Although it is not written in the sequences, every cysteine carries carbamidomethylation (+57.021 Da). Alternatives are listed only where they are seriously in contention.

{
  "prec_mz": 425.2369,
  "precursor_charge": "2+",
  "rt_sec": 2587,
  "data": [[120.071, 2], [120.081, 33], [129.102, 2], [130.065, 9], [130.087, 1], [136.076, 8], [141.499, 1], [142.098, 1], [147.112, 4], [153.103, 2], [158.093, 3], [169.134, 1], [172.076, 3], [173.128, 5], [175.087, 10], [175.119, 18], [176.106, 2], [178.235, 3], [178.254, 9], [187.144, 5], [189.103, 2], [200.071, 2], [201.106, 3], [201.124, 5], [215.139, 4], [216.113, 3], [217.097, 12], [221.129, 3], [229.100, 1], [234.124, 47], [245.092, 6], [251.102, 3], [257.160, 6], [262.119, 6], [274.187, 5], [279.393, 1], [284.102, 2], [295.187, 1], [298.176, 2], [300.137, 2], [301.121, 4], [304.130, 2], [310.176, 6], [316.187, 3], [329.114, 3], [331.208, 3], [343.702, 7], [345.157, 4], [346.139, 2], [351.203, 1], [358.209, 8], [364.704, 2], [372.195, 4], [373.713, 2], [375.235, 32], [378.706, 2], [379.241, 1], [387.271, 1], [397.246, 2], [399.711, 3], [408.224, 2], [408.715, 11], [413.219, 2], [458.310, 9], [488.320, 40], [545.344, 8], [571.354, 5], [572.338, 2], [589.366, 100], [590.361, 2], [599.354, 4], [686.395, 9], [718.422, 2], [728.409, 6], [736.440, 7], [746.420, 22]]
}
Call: YPMALVR
Confidence in the match: probable
Mods: none
Precursor error: +1.6 ppm
Matched intensity: 12%
Bond coverage: 5 of 6
Precursor neutral mass: 848.459 Da
Matched peaks:
* 136.076 = imm Y
* 158.093 = y_1-NH3
* 175.119 = y_1
* 257.160 = y_2-NH3
* 274.187 = y_2
* 343.702 = y_6++
* 387.271 = y_3
* 458.310 = y_4
* 686.395 = y_6

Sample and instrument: Source species: Moorella thermoacetica ATCC 39073. Experimental condition: strain: ATCC 39073. The sample was digested using trypsin. Which instrument and fragmentation? Orbitrap Fusion Lumos and HCD.